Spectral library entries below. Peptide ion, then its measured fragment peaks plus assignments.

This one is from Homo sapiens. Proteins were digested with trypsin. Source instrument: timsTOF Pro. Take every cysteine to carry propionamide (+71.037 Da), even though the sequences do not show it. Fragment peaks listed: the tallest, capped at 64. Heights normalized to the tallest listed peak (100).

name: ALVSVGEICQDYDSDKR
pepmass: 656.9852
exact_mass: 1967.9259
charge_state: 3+
Mz: [254.151,303.216,353.222,371.227,373.173,418.238,424.296,444.256,447.209,452.290,458.261,468.242,472.248,477.198,486.254,491.237,505.272,536.945,542.178,545.150,556.728,567.313,585.271,585.327,587.590,589.619,591.750,600.755,601.248,620.002,620.295,620.311,624.342,635.986,651.316,652.006,679.290,692.757,713.314,714.307,721.817,732.825,741.809,750.326,750.347,783.366,785.357,791.367,799.861,800.362,825.855,834.856,834.878,843.378,848.376,892.906,893.939,898.394,903.386,1002.452,1026.450,1027.434,1200.490,1313.584]
rel: [5,21,17,14,21,5,6,4,6,9,5,5,9,5,9,5,13,5,5,5,5,6,8,5,8,5,9,35,14,5,6,8,6,6,6,5,5,5,10,6,16,6,6,96,6,29,5,5,31,42,6,6,4,100,5,60,4,44,10,5,35,7,30,9]
annotation: [null,"y2","b4-H2O","b4","internal SVGE","y3",null,null,null,"b5-H2O",null,null,null,null,null,null,"y4",null,null,null,null,null,null,null,null,null,"y9-H2O++","y9++",null,null,"y5",null,null,null,"parent-NH3+++",null,null,null,"y11-NH3++",null,"y11++",null,"y12-NH3++","y12++",null,"y6",null,null,"y13++","y13++ M+1",null,"y14-NH3++",null,"y14++",null,"y15++",null,"y7",null,null,"y8",null,"y9","y10"]
Match probability: 0.99

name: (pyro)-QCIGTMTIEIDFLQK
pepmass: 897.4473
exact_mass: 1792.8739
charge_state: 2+
Mz: [243.155,254.152,258.087,274.124,286.087,325.153,326.208,346.214,364.135,388.254,422.245,456.189,468.233,511.236,514.216,515.212,535.328,539.226,540.251,557.247,642.285,643.260,646.361,650.351,661.323,661.868,662.321,662.860,670.269,671.263,671.288,672.306,690.293,731.404,754.900,763.429,771.317,773.319,789.321,799.485,844.466,884.407,885.409,888.938,889.444,892.482,894.492,899.915,902.407,950.404,953.649,1006.550,1006.565,1006.597,1014.440,1032.453,1106.609,1126.534,1161.618,1237.646,1239.651,1341.585,1395.693,1397.709]
rel: [13,13,18,16,36,13,13,31,12,13,12,25,20,17,23,23,32,71,19,44,15,34,16,44,14,18,15,15,73,43,28,12,13,18,38,13,44,21,34,17,20,16,41,14,33,89,31,14,18,14,12,19,19,20,19,15,100,12,12,19,28,14,12,23]
annotation: [null,null,"a2",null,"b2",null,null,null,null,"y3",null,"b4",null,null,null,null,"y4","b5-H2O",null,"b5",null,null,null,"y5",null,null,null,null,"b6-H2O","b6-NH3",null,null,null,null,"y13++","y6","b7-H2O",null,"b7",null,null,"b8-H2O",null,"parent-NH3++",null,"y7",null,null,"b8",null,null,null,null,null,"b9-NH3",null,"y9","b10-H2O",null,"y10",null,null,"y12",null]
Match probability: 0.99

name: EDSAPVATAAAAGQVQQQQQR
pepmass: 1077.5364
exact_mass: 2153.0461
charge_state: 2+
Mz: [340.157,351.201,355.203,369.214,431.237,504.190,559.298,581.264,599.262,599.280,641.333,644.437,669.343,670.307,687.361,688.344,743.376,753.338,771.351,778.412,806.362,811.431,815.410,820.430,824.371,843.403,850.401,876.465,877.395,895.413,911.975,913.420,914.480,915.463,926.448,934.816,946.507,966.443,966.465,984.457,1037.491,1042.533,1043.547,1055.499,1056.507,1057.491,1060.514,1068.523,1069.022,1079.522,1099.552,1112.512,1170.595,1170.631,1193.621,1241.630,1242.616,1312.662,1313.681,1383.698,1384.703,1467.729,1484.741,1555.781]
rel: [15,14,21,22,24,17,52,71,16,42,14,25,18,89,100,22,23,27,69,24,37,14,73,17,40,19,24,44,18,19,15,58,61,14,17,22,15,20,23,25,23,16,42,41,43,18,25,36,86,56,96,18,85,15,15,66,47,37,16,37,37,16,33,15]
annotation: [null,null,null,"internal PVAT","y3",null,"y4","b6-H2O","b6",null,null,null,null,"b7","y5",null,null,"b8-H2O","b8","y15++",null,null,"y6",null,"b9-H2O",null,null,"y17++",null,"b10-H2O","y18++","b10","y7",null,null,null,"y19-H2O++","b11-H2O",null,"b11","b12-H2O","y8",null,"b12","b12 M+1",null,null,"parent-H2O++","parent-NH3++",null,"y9","b13","y10",null,null,"y11",null,"y12",null,"y13","y13 M+1","b16","y14","y15"]
Match probability: 0.99

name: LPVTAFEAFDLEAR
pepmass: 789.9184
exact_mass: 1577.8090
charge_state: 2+
Mz: [197.128,280.169,286.141,300.099,300.157,332.168,342.161,354.094,369.140,369.210,378.137,411.264,454.301,482.296,491.178,516.285,517.280,527.311,528.269,569.271,591.269,603.311,604.305,611.360,659.411,670.775,676.333,676.356,709.358,717.392,730.446,730.464,731.279,733.366,733.870,733.891,734.359,741.437,750.378,765.343,781.410,792.413,821.415,829.441,830.460,833.920,843.525,891.395,899.424,914.514,939.517,950.450,983.482,990.457,990.482,991.473,1016.584,1054.606,1058.472,1097.529,1098.512,1168.573,1206.549,1269.602]
rel: [7,16,10,8,7,7,7,7,7,24,8,8,7,9,7,10,7,14,8,7,8,14,9,8,13,7,100,10,9,8,54,7,9,15,29,7,7,7,29,7,8,10,25,7,7,7,8,26,19,8,8,16,8,22,9,24,7,17,10,42,10,11,8,28]
annotation: [null,null,null,null,null,null,null,null,null,"internal PVTA",null,"b4","a5","b5",null,"internal PVTAF",null,null,null,null,null,"y5",null,"b6-H2O",null,null,"y12-NH3++",null,null,null,null,null,null,"y13++",null,null,null,null,"y6",null,"parent-NH3++",null,"y7","b8",null,null,null,null,null,null,null,"y8",null,null,null,null,null,null,null,"y9",null,"y10",null,"y11"]
Match probability: 0.99